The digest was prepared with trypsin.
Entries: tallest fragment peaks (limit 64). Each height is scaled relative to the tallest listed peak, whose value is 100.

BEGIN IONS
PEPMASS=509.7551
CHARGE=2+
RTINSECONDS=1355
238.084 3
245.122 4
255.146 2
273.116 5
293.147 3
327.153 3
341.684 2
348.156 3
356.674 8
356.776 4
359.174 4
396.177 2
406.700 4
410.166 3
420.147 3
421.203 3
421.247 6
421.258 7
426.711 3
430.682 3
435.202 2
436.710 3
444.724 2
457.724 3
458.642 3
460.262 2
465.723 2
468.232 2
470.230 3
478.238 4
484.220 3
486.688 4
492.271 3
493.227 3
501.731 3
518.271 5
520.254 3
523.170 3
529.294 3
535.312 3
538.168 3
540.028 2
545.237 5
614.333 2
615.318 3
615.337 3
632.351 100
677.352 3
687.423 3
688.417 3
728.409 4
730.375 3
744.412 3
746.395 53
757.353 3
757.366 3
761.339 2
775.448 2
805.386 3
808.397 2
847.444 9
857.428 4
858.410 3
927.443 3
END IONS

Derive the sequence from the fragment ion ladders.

With m/z 509.7551 and charge 2+, the precursor has a neutral mass of 1017.496 Da.

Reading the y ions from the C-terminus, with water plus a proton (19.018) as the start:
y(n) 421.258: +402.240 = a gap, not read here
y(n) 632.351: +211.093 = maybe N + P; order not shown
y(n) 746.395: +114.044 = N
y(n) 847.444: +101.049 = T
From the end of the y ladder to the whole peptide (MH+): 171.06 = N with the terminal +57.02

Reading the b ions from the N-terminus, with a proton (1.007) as the start:
b(n) 273.116: +272.109 = a gap, not read here
b(n) 484.220: +211.104 = maybe N + P; order not shown

Across the two ladders, b 484.220 to the complement of y 632.351: 97.06 = P
Across the two ladders, b 484.220 to the complement of y 421.258: 114.03 = N

Sequence with mass gaps: [Carbamidomethyl]-NTNPN[402.240].

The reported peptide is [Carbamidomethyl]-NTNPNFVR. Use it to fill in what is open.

402.240 Da is FVR, whose residues add up to 402.238.
Total: 1017.499 Da calculated, 1017.496 Da from the precursor.

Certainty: 90%
Peak annotations: a2+ = 245.122 | b2+ = 273.116 | a3+ = 359.174 | y3+ = 421.258 | b4+ = 484.220 | y4-NH3+ = 518.271 | y5-NH3+ = 615.318 | y5+ = 632.351 | y6+ = 746.395 | y7+ = 847.444